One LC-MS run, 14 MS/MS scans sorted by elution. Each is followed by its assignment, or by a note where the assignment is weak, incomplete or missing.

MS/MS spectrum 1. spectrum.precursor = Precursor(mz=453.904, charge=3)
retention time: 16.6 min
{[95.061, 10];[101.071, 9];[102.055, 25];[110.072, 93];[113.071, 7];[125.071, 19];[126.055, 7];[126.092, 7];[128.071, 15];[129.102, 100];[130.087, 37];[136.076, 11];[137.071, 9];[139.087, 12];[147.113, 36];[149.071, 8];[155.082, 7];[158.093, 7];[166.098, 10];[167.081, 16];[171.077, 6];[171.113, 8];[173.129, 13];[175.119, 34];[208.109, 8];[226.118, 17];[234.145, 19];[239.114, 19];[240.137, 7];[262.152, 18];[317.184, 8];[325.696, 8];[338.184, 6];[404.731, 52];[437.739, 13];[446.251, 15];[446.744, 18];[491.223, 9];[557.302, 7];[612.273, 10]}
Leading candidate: no confident match

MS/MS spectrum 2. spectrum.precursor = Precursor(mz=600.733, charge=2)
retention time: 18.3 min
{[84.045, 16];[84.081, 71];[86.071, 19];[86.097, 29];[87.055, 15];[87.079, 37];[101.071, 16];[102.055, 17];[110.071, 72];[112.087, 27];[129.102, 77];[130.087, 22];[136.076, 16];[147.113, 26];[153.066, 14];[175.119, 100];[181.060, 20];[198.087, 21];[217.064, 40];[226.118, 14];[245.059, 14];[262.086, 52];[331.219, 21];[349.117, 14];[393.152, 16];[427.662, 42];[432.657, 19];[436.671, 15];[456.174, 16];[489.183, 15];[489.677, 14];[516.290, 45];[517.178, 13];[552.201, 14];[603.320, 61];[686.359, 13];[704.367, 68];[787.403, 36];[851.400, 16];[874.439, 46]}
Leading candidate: no confident match
Several fragments fit a peptide of similar m/z: M(+15.99)NSM(+15.99)TSGANVR [z=2] - 175.119: y1 | 262.086: b2 | 349.117: b3 | 516.290: y5 | 603.320: y6 | 704.367: y7 | 851.400: y8

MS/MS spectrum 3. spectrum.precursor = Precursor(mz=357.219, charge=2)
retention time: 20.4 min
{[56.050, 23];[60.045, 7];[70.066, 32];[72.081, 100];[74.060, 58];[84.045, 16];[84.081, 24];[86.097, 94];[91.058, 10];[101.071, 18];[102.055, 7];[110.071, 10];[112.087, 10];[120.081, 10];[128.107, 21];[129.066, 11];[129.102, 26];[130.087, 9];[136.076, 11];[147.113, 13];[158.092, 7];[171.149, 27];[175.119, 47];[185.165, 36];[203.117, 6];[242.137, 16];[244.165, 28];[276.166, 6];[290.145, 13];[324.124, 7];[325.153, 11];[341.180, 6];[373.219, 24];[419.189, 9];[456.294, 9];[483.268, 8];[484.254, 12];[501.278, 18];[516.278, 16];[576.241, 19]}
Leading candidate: unknown

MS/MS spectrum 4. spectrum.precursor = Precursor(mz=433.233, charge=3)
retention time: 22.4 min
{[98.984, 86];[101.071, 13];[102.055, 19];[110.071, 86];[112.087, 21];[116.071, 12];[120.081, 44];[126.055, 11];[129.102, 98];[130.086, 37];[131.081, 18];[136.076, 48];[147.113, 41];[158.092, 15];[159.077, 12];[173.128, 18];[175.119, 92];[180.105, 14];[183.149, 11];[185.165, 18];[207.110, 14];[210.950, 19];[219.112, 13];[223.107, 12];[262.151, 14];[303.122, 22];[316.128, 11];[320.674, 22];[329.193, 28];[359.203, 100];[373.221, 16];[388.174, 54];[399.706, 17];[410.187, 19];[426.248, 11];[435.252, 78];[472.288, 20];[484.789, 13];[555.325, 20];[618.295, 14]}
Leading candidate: SAHSKDSLLPSR (likely, 70%)
Peak annotations: 175.119: y1 +R | 262.151: y2 +S | 359.203: y3 +P | 180.105: y3 2+ | 472.288: y4 +L | 159.077: b2 +SA | 158.092: y1-NH3 | 131.081: a2 | 110.071: imm. H | 112.087: imm. R-NH3

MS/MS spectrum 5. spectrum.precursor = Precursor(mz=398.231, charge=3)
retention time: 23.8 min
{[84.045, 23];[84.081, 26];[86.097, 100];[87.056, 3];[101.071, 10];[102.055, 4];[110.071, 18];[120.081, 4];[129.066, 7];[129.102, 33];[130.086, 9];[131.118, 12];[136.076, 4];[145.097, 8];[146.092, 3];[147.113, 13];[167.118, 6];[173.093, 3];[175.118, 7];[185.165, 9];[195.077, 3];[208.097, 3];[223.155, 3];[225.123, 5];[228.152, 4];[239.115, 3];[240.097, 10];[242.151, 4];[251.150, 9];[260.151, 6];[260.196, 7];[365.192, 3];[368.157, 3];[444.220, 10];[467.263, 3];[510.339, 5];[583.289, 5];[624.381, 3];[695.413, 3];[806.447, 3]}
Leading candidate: LQQQANLHLK (near certain, 98%)
Peak annotations: 147.113: y1 +K | 260.196: y2 +L | 510.339: y4 +LH | 624.381: y5 +N | 695.413: y6 +A | 242.151: b2 +LQ | 129.102: y1-H2O | 130.086: y1-NH3 | 806.447: y7-NH3 | 225.123: b2-NH3 | 223.155: internal-LH-CO | 251.150: internal-LH | 365.192: internal-NLH | 84.045: imm. Q-NH3 | 84.081: imm. K-NH3 | 86.097: imm. L/I | 87.056: imm. N | 101.071: imm. Q | 110.071: imm. H

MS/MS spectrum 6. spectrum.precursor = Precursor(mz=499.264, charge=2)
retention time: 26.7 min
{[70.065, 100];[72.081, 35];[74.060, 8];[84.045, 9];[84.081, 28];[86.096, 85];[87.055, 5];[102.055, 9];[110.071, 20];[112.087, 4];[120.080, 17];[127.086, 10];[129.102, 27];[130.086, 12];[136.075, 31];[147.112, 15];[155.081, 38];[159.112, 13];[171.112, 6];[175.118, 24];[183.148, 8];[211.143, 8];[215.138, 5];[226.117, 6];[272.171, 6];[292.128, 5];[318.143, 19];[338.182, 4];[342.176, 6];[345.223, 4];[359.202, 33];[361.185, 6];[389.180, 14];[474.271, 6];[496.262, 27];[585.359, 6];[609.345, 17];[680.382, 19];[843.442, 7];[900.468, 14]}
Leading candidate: unidentified

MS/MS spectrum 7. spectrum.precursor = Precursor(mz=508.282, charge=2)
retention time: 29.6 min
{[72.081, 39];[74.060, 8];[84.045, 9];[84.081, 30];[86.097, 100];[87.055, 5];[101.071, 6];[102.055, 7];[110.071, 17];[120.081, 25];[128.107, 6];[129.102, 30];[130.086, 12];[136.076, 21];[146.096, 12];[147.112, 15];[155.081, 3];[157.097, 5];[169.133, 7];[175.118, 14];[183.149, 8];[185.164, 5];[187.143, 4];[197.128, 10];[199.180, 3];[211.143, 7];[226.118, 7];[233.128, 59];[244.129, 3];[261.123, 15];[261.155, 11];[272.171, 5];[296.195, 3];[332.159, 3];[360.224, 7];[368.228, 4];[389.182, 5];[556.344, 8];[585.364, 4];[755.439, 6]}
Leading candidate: unidentified

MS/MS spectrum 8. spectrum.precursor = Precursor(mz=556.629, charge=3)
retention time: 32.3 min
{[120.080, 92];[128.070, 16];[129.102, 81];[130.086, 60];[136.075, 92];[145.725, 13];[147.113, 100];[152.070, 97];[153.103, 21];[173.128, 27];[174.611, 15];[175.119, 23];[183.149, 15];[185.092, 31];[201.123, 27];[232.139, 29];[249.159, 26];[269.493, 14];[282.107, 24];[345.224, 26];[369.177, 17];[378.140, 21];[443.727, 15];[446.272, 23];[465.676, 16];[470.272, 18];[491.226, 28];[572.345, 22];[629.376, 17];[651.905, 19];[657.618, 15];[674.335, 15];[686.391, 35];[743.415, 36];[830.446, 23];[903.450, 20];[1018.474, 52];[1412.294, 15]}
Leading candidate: unassigned

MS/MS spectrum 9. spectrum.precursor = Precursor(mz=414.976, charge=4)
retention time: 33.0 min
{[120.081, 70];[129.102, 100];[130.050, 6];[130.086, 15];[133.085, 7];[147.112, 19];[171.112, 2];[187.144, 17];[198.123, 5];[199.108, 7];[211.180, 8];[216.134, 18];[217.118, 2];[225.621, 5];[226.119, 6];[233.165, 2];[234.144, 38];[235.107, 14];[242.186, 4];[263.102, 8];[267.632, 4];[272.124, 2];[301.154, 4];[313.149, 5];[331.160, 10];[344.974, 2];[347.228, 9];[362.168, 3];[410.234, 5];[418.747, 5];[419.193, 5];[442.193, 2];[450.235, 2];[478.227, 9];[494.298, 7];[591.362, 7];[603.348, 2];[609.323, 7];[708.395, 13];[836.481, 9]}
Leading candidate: unidentified

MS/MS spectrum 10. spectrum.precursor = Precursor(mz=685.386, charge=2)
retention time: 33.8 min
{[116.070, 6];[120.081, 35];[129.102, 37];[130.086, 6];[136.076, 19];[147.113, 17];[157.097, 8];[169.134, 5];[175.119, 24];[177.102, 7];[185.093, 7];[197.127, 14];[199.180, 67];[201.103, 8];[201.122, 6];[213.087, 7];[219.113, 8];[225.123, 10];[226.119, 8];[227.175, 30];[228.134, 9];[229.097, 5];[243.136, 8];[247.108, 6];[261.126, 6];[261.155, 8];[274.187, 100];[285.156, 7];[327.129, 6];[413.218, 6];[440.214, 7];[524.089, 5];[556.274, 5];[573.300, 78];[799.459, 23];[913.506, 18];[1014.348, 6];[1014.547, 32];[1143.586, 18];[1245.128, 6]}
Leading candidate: LLETNIIPSDVR (near certain, 98%)
Peak annotations: 175.119: y1 +R | 274.187: y2 +V | 573.300: y5 +PSD | 799.459: y7 +II | 913.506: y8 +N | 1014.547: y9 +T | 1143.586: y10 +E | 227.175: b2 +LL | 556.274: y5-NH3 | 199.180: a2 | 157.097: internal-PS-CO | 185.093: internal-PS | 228.134: internal-NI

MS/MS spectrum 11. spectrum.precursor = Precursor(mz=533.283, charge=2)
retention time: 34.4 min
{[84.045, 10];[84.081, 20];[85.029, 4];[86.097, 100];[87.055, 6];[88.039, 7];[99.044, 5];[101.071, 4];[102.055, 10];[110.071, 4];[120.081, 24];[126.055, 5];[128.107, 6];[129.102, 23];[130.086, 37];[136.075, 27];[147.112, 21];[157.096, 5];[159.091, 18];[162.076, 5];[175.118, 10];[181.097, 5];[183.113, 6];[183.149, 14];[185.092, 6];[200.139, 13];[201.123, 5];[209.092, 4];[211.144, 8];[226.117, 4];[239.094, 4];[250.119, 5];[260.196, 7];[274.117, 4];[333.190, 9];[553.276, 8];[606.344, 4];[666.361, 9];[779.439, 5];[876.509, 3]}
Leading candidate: no reliable match

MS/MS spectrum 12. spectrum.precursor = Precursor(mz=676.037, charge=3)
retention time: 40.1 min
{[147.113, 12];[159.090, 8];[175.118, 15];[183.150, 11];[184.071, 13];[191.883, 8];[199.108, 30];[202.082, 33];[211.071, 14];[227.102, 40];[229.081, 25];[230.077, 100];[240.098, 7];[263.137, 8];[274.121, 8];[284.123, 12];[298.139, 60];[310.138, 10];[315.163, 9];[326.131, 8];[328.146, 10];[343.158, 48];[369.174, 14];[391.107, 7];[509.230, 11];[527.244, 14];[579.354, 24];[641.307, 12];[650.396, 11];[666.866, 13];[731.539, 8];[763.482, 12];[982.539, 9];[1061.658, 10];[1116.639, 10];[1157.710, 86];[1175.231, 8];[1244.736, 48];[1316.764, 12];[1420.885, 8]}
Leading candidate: NDIPEAAASPPSLLSFLRK (very likely, 90%)
Peak annotations: 147.113: y1 +K | 650.396: y5 | 763.482: y6 +L | 1157.710: y10 | 579.354: y10 2+ | 1244.736: y11 +S | 230.077: b2 +ND | 343.158: b3 +I | 326.131: b3-NH3 | 202.082: a2 | 315.163: a3 | 199.108: internal-PE-CO | 227.102: internal-PE | 298.139: internal-PEA | 369.174: internal-PEAA | 527.244: internal-PEAAAS

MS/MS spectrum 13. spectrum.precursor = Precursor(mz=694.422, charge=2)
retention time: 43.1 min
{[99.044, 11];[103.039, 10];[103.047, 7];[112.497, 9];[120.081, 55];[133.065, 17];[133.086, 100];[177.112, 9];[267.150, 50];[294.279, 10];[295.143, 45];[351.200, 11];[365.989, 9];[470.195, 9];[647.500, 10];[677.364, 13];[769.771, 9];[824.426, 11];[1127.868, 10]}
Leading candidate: unidentified

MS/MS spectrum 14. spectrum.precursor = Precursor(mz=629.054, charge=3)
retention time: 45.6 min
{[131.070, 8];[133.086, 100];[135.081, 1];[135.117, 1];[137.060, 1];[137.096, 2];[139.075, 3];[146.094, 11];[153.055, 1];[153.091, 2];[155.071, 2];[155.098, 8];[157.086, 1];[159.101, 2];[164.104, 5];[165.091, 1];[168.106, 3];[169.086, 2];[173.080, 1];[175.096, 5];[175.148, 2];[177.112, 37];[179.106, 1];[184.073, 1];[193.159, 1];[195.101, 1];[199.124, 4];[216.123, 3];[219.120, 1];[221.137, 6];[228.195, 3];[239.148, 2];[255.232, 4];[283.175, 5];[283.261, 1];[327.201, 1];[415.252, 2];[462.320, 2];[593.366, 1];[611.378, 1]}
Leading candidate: unassigned

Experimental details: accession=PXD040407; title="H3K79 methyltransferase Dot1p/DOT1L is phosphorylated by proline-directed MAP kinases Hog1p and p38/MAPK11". The biological source of the sample is Saccharomyces cerevisiae. Sample conditions: material: purified Dot1p protein (gel band). Proteins were digested with trypsin. Measurements were performed with Q Exactive HF as the instrument.